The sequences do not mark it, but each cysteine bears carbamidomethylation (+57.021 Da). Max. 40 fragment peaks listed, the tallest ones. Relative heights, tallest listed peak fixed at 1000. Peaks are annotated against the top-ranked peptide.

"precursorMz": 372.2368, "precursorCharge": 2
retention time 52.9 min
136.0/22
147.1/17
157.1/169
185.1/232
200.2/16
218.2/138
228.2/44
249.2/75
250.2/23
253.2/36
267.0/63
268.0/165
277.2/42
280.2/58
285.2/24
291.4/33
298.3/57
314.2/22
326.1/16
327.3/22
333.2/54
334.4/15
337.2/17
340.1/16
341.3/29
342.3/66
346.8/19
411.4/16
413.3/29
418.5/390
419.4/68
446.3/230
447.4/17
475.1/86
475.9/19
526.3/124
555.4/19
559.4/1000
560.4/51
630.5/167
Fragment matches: {"559.4": "y(5)", "185.1": "b(2)", "446.3": "y(4)", "157.1": "a(2)", "630.5": "y(6)", "218.2": "y(2)", "526.3": "b(5)", "298.3": "b(3)", "333.2": "y(3)", "560.4": "y(5) isotope", "447.4": "y(4) isotope", "147.1": "y(1)", "411.4": "b(4)"}
Interpretation: LAILDAK, probability 0.99
Error: +0.2 ppm
Share of listed intensity explained: 61%
Bond coverage: 6 of 6
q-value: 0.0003
Source protein: tRNA modification GTPase MnmE (mnmE, Q601N0)
Neutral mass: 742.459 Da
Order not shown by the fragments: none

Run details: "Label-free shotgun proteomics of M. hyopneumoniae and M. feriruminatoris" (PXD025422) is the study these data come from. The study's record names Mesomycoplasma hyopneumoniae 232 and Mycoplasma feriruminatoris. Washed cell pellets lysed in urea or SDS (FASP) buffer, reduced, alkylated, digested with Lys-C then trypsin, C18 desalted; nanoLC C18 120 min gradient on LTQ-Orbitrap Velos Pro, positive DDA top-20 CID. Recorded for this sample: strain: 232; material: cells; medium: Hayflick medium without glucose with 0.5% sodium pyruvate; time: 48 h growth. Protease used: trypsin. Mass spectrometer: LTQ Orbitrap Velos. Fragmentation method: CID. The fragment scans are low resolution (about ±0.5 m/z).